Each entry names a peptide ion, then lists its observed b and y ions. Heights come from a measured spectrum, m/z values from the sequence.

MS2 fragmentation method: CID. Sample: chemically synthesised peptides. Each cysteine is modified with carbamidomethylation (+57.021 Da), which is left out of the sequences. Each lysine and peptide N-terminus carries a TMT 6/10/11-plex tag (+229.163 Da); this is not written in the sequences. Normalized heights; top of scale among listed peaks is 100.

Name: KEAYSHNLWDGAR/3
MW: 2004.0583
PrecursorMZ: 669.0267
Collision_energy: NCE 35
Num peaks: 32
246.156 2 y2
294.218 4 b1^2+
302.646 1 y5^2+
303.178 31 y3
358.739 13 b2^2+
394.258 8 b3^2+
418.204 2 y4
475.789 8 b4^2+
484.738 6 y8^2+
519.305 6 b5^2+
587.428 20 b1
604.284 10 y5
609.786 5 y10^2+
644.856 46 b7^2+
701.398 24 b8^2+
709.826 2 y12^2+
716.471 5 b2
717.368 8 y6
787.508 8 b3
794.438 6 b9^2+
831.411 10 y7
851.951 100 b10^2+
880.462 10 b11^2+
915.981 19 b12^2+
950.571 4 b4
968.470 5 y8
1037.603 6 b5
1055.502 5 y9
1174.662 1 b6
1218.565 2 y10
1289.602 2 y11
1418.645 2 y12

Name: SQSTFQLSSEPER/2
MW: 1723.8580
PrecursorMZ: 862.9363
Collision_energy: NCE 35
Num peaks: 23
304.162 1 y2
317.202 9 b1
401.214 68 y3
445.261 28 b2
530.257 8 y4
532.293 15 b3
597.293 2 y10^2+
617.289 15 y5
633.341 20 b4
704.321 36 y6
780.409 24 b5
817.405 28 y7
908.468 50 b6
945.464 18 y8
1021.552 53 b7
1092.532 21 y9
1108.584 23 b8
1193.580 15 y10
1195.616 13 b9
1280.612 41 y11
1324.658 100 b10
1408.670 15 y12
1550.754 22 b12

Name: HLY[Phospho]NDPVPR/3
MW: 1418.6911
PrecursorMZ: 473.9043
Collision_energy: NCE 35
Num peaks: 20
175.119 6 y1
234.650 7 y4^2+
240.660 1 b2^2+
272.172 18 y2
362.175 52 b3^2+
367.229 31 b1
371.240 4 y3
419.197 27 b4^2+
468.293 100 y4
480.313 18 b2
525.236 9 b6^2+
527.242 6 y8^2+
574.771 4 b7^2+
583.320 5 y5
623.297 2 b8^2+
697.363 10 y6
723.343 4 b3
837.386 2 b4
940.392 2 y7
952.413 8 b5

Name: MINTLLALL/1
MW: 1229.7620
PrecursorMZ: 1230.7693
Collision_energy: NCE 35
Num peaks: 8
474.295 12 b2
588.338 18 b3
689.385 18 b4
802.469 53 b5
870.566 6 y8
915.553 59 b6
986.591 100 b7
1099.675 76 b8

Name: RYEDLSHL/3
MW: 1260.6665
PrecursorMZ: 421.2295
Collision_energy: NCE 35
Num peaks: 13
132.102 3 y1
269.161 3 y2
339.692 7 b3^2+
356.193 4 y3
357.177 5 y6^2+
386.271 4 b1
397.206 22 b4^2+
453.748 6 b5^2+
469.277 5 y4
497.264 62 b6^2+
565.793 100 b7^2+
584.304 2 y5
993.520 2 b6

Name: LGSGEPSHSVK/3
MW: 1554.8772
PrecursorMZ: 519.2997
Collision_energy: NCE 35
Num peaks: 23
281.692 2 y3^2+
343.254 5 b1
350.221 41 y4^2+
376.276 42 y1
393.737 4 y5^2+
400.276 4 b2
442.264 58 y6^2+
475.344 59 y2
487.308 13 b3
497.761 72 b8^2+
535.296 3 y8^2+
541.277 55 b9^2+
544.329 8 b4
562.376 100 y3
578.812 1 y9^2+
590.812 9 b10^2+
607.322 6 y10^2+
673.372 86 b5
699.435 17 y4
770.425 4 b6
786.467 4 y5
857.457 31 b7
883.520 3 y6

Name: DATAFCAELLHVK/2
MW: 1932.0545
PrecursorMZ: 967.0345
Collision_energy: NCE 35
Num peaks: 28
345.197 26 b1
376.276 73 y1
416.234 16 b2
475.344 64 y2
517.282 25 b3
588.319 35 b4
612.403 100 y3
673.379 3 y9^2+
708.897 5 y10^2+
725.487 48 y4
729.866 30 b11^2+
735.387 46 b5
759.421 6 y11^2+
779.400 18 b12^2+
794.940 15 y12^2+
838.571 39 y5
895.418 37 b6
1038.651 26 y7
1095.498 61 b8
1198.682 41 y8
1208.582 75 b9
1321.666 91 b10
1345.750 41 y9
1416.787 19 y10
1458.725 44 b11
1517.835 11 y11
1557.793 33 b12
1588.872 16 y12

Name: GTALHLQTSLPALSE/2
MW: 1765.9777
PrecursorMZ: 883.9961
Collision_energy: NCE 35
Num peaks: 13
709.419 3 b5
710.411 16 b12^2+
740.904 1 y14^2+
810.470 17 b14^2+
817.430 6 y8
822.503 17 b6
945.489 4 y9
950.562 18 b7
1051.610 10 b8
1058.573 3 y10
1138.642 13 b9
1195.632 4 y11
1251.726 100 b10

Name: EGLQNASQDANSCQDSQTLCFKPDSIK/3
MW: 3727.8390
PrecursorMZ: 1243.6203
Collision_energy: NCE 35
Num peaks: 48
376.276 17 y1
529.318 10 b3
573.368 7 y6^2+
576.392 69 y3
646.903 7 y7^2+
657.377 21 b4
726.918 17 y8^2+
771.420 21 b5
783.460 7 y9^2+
788.472 66 y5
833.984 14 y10^2+
842.457 24 b6
898.013 14 y11^2+
929.489 21 b7
941.529 83 y12^2+
999.043 14 y13^2+
1057.548 24 b8
1063.072 14 y14^2+
1143.087 14 y15^2+
1145.729 21 y6
1172.574 100 b9
1186.603 38 y16^2+
1243.612 3 b10
1279.143 62 y18^2+
1292.798 14 y7
1336.657 24 y19^2+
1357.655 21 b11
1400.686 7 y20^2+
1444.202 17 y21^2+
1444.687 17 b12
1452.828 24 y8
1471.195 55 b22^2+
1479.720 14 y22^2+
1519.721 7 b23^2+
1536.742 21 y23^2+
1565.913 14 y9
1577.234 100 b24^2+
1600.771 14 y24^2+
1604.717 7 b13
1620.750 10 b25^2+
1666.960 14 y10
1677.293 28 b26^2+
1685.824 21 y26^2+
1732.776 17 b14
1847.803 62 b15
1882.051 7 y12
1934.835 3 b16
1997.078 7 y13

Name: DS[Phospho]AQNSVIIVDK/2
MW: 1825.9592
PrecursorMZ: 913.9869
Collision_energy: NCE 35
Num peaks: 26
345.197 17 b1
376.276 73 y1
458.307 2 y6^2+
491.303 20 y2
501.823 2 y7^2+
512.195 5 b2
558.845 28 y8^2+
583.233 2 b3
590.371 23 y3
658.393 2 y10^2+
703.455 26 y4
711.291 10 b4
741.892 5 y11^2+
816.539 100 y5
825.334 19 b5
915.608 1 y6
1002.640 14 y7
1011.435 13 b7
1116.683 15 y8
1124.519 15 b8
1237.603 15 b9
1244.741 8 y9
1315.778 29 y10
1336.671 10 b10
1451.698 26 b11
1482.777 8 y11